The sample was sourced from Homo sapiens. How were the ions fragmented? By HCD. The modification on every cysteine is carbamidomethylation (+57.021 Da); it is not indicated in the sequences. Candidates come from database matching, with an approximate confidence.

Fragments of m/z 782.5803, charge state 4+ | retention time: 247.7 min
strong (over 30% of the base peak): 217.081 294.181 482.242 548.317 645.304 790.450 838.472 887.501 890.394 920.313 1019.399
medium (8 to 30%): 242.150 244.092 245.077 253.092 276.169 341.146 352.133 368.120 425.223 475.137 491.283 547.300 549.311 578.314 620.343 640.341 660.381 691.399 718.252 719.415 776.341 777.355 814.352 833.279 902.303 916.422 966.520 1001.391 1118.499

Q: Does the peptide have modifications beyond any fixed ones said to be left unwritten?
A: Modifications to report: none.

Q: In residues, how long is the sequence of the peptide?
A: 25 residues.

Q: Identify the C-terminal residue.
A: Lysine, symbol K.

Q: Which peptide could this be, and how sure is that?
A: DEDDKDDSVWFLDHDYLENMYGMFK - 99%

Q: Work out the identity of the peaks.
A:
ion	m/z
y_5	645.304
y_4	482.242
y_2	294.181
y_7	890.394
a_2	217.081
b_8	920.313
internal DH	253.092
b_2	245.077
b_8-H2O	902.303
y_6	776.341
internal MYG	352.133
b_4	475.137
internal DHD	368.120
internal EN	244.092
b_7	833.279
y_3	425.223
b_6	718.252
y_2-H2O	276.169

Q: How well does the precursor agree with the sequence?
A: The expected m/z is 782.5798, making the error +0.7 ppm.